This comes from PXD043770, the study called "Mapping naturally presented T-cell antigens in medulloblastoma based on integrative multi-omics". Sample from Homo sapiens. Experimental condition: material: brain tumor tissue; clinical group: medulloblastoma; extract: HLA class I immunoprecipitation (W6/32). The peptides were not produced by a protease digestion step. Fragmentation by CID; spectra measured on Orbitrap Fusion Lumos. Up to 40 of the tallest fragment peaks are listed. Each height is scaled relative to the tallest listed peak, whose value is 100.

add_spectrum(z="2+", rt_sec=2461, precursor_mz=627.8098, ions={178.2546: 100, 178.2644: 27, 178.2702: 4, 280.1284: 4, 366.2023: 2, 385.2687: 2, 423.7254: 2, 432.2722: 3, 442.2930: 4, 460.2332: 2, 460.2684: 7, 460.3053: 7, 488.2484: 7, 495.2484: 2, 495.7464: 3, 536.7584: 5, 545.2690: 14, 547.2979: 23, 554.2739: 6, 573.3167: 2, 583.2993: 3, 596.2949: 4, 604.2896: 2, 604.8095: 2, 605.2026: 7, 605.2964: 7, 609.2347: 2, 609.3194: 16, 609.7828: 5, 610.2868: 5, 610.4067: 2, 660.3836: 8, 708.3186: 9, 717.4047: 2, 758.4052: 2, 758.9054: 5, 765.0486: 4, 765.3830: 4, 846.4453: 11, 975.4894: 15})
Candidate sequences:
1. RFKDLGEENF	almost certain
Calculated monoisotopic mass: 1253.6041 Da; Precursor mass error: +0.8 ppm; Matched intensity: 30%; Bond coverage: 7 of 9; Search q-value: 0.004; From protein: Albumin (ALB, P02768); Position in protein: 34-43
Interpreted peaks: {"y2 +NF": 280.1284, "y6": 708.3186, "b3 +RFK": 432.2722, "b4 +D": 547.2979, "b5 +L": 660.3836, "b6 +G": 717.4047, "b7 +E": 846.4453, "b7^2": 423.7254, "b8 +E": 975.4894, "b8^2": 488.2484, "b9^2 +N": 545.2690, "b9-NH3^2": 536.7584}